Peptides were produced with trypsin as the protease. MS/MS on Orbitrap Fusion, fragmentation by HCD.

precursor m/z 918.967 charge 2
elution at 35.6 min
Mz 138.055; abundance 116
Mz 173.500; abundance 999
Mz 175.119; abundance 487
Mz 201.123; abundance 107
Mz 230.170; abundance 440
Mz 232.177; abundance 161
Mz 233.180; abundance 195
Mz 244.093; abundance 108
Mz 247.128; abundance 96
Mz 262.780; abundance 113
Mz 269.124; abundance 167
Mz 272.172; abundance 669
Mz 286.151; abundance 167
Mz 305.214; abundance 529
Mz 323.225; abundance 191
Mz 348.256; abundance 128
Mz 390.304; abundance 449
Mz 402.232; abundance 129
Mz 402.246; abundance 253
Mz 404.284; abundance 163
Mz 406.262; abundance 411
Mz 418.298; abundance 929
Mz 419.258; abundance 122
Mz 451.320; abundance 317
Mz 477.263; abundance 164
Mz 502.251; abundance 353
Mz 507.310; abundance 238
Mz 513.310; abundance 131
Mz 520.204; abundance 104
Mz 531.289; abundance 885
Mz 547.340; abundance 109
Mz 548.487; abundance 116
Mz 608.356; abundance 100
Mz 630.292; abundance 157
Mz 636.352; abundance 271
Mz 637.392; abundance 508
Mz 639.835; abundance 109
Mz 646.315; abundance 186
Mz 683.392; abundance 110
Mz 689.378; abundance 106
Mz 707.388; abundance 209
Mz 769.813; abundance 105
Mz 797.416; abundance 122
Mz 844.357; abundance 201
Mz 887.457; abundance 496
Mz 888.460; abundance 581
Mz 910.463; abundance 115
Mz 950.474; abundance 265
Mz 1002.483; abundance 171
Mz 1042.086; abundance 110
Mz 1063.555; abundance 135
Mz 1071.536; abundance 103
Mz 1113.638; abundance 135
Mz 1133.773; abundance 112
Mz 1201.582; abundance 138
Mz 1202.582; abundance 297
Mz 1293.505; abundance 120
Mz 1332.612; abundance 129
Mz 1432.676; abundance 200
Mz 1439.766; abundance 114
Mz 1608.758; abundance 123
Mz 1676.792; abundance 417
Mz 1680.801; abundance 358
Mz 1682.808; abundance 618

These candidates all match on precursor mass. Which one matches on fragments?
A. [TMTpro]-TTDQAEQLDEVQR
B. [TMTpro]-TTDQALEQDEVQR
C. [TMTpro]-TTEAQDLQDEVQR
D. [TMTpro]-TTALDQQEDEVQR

Answer: C, [TMTpro]-TTEAQDLQDEVQR.

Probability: 0.99
Labelled peaks:
* 175.12 = y1
* 286.15 = y2-NH3
* 305.21 = cleaved tag
* 402.25 = y3
* 406.26 = b1
* 507.31 = b2
* 531.29 = y4
* 608.36 = a3
* 636.35 = b3
* 646.32 = y5
* 689.38 = b4-H2O
* 707.39 = b4
* 887.46 = y7
* 950.47 = b6
* 1002.48 = y8
* 1063.56 = b7
* 1201.58 = y10